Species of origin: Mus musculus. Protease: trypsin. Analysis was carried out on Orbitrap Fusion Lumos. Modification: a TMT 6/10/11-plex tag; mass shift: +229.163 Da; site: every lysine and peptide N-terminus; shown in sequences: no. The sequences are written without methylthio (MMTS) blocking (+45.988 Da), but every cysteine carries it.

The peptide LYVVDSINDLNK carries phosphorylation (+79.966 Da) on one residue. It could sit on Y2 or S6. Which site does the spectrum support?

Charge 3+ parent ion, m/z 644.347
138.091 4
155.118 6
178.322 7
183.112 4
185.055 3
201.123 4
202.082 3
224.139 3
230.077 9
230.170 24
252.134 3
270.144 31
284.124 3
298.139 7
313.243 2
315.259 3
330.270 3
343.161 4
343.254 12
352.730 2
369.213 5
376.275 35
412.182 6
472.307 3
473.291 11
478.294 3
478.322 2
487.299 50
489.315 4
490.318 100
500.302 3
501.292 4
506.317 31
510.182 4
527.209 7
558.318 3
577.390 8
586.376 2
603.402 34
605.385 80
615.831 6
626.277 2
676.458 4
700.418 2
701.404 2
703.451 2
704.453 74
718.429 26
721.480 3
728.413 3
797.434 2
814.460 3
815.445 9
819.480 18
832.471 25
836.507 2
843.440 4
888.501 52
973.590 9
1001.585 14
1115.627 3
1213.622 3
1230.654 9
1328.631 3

S6 accounts for b2+ at 506.317, b3+ at 605.385 and b4+ at 704.453, which Y2 cannot do. The modified residue is S6: LYVVDS[Phospho]INDLNK.

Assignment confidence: near certain
Fragment matches:
m/z 202.08: internal ND-CO
m/z 230.08: internal ND
m/z 230.17: cleaved tag
m/z 315.26: a1+
m/z 343.16: internal IND
m/z 343.25: b1+
m/z 376.28: y1+
m/z 472.31: y2-H2O+
m/z 478.32: a2+
m/z 490.32: y2+
m/z 506.32: b2+
m/z 577.39: a3+
m/z 586.38: y3-NH3+
m/z 603.40: y3+
m/z 605.39: b3+
m/z 676.46: a4+
m/z 700.42: y4-H2O+
m/z 701.40: y4-NH3+
m/z 704.45: b4+
m/z 718.43: y4+
m/z 814.46: y5-H2O+
m/z 815.45: y5-NH3+
m/z 819.48: b5+
m/z 832.47: y5+
m/z 888.50: b6-H3PO4+
m/z 1001.59: b7-H3PO4+
m/z 1115.63: b8-H3PO4+
m/z 1230.65: b9-H3PO4+
m/z 1328.63: b9+